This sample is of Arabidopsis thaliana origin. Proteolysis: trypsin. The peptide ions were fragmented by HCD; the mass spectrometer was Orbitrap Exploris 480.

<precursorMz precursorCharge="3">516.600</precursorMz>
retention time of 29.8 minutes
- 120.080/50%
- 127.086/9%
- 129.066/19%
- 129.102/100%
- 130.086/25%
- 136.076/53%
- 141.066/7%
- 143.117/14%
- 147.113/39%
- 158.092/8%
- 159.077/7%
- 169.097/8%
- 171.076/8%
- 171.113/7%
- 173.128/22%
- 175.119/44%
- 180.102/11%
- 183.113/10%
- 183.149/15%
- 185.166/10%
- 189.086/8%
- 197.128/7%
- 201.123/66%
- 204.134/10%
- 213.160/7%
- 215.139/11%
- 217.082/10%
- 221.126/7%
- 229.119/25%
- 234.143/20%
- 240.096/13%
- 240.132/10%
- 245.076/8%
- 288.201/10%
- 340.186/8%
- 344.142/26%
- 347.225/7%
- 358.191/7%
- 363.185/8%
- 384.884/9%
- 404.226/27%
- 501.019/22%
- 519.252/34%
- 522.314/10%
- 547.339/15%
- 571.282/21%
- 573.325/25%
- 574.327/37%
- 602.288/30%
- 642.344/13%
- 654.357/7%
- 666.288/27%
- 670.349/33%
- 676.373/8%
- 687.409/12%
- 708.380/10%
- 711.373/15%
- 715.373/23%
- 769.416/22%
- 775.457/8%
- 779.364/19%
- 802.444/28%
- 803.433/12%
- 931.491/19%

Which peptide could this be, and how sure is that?
KNNVDVVIM(ox)DTAGR
Est. probability: 0.99
Competing matches: none found

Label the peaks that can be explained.
y1-NH3 158.092
y1 175.119
y4 404.226
y5 519.252
b5 571.282
y6-CH4SO 602.288
y6 666.288
b6 670.349
y7-CH4SO 715.373
b7 769.416
y7 779.364

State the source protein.
Signal recognition particle subunit SRP54, chloroplastic (FFC, P37107), residues 256 to 269; the same sequence is also encoded elsewhere (other genes: 1).